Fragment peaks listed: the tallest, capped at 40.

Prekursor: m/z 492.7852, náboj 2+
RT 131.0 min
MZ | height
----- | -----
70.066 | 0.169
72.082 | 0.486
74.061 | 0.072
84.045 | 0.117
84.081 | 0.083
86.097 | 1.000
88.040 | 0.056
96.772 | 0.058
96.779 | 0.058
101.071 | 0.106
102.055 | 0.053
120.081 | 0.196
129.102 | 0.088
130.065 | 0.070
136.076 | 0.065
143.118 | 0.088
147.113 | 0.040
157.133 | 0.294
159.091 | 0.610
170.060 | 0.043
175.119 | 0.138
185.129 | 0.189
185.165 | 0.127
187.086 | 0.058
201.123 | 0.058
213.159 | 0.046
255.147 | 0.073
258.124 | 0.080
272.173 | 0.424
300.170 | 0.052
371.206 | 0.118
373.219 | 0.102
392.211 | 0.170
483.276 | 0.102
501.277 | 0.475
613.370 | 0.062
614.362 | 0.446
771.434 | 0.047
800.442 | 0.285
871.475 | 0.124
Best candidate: LAWIQTPR
Confidence: 0.99
Error: +0.6 ppm
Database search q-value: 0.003
Observed mass: 983.556 Da
Order not fixed by the main ion series: none
Identified fragments: {"immonium L/I": 86.10, "immonium W": 159.09, "y4": 501.28, "y5": 614.36, "y2": 272.17, "a2": 157.13, "y6": 800.44, "b2": 185.13, "y6-17^2": 392.21, "immonium P": 70.07, "y1": 175.12, "y7": 871.48, "b3": 371.21, "immonium Q-17": 84.05, "immonium Q": 101.07, "y3": 373.22, "AW internal": 258.12, "y2-17": 255.15, "immonium T": 74.06, "WI internal": 300.17}

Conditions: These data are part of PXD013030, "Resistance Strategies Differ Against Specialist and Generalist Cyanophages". The sample: organism: Synechococcus; treatment: cyanophage infection. Proteins were cut into peptides with trypsin. Acquired on Q Exactive with HCD.